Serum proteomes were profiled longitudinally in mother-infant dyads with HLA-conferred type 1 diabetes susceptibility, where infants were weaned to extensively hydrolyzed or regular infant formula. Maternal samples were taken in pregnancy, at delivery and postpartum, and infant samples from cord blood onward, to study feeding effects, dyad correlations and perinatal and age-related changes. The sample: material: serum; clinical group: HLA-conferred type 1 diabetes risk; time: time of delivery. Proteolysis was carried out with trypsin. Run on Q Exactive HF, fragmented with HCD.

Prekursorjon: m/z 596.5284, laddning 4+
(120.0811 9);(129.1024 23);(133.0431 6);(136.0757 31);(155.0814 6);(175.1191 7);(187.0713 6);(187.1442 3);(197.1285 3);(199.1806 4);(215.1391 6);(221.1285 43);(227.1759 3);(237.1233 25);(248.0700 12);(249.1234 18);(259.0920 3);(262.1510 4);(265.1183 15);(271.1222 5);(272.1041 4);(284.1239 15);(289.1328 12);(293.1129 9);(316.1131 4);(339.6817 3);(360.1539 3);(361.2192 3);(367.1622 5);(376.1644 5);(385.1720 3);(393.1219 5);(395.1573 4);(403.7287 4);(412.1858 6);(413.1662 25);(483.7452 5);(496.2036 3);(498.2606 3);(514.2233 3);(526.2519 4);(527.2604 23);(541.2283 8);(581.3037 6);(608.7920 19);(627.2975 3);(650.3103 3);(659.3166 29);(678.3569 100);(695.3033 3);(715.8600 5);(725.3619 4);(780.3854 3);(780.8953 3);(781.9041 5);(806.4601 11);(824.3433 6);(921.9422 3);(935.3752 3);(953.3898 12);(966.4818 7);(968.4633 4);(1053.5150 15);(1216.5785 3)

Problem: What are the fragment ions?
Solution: y1 +R (175.1191), y2 +S (262.1510), y3 +V (361.2192), y5 +GY (581.3037), y6 +P (678.3569), y6(2+) (339.6817), y7(2+) +K (403.7287), y8 +C[+57.0215] (966.4818), y8(2+) (483.7452), y9 +S (1053.5150), y9(2+) (527.2604), y10 +Y (1216.5785), y10(2+) (608.7920), y11(2+) +T (659.3166), y12(2+) +I (715.8600), y13(2+) +E (780.3854), y16(2+) +PGE (921.9422), b2 +TF (249.1234), b3 +Y (412.1858), b4 +E (541.2283), b6 +PG (695.3033), b7 +E (824.3433), b8 +E (953.3898), y11-H2O(2+) (650.3103), b8-H2O (935.3752), a2 (221.1285), int. PG (155.0814), int. GE (187.0713), int. IT-CO (187.1442), int. IT-H2O (197.1285), int. IT (215.1391), int. TY-CO (237.1233), int. SC[+57.0215] (248.0700), int. EE (259.0920), int. TY (265.1183), int. EPG (284.1239), int. C[+57.0215]K (289.1328), int. YE (293.1129), int. GEE (316.1131), int. SC[+57.0215]K (376.1644), int. EPGE (413.1662), int. PGEEI (526.2519), int. PGEEIT (627.2975), imm(F) (120.0811), imm(C(cam)) (133.0431), imm(Y) (136.0757)

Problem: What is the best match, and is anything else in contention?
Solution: TFYEPGEEITYSC[+57.0215]KPGYVSR
Est. probability: 0.99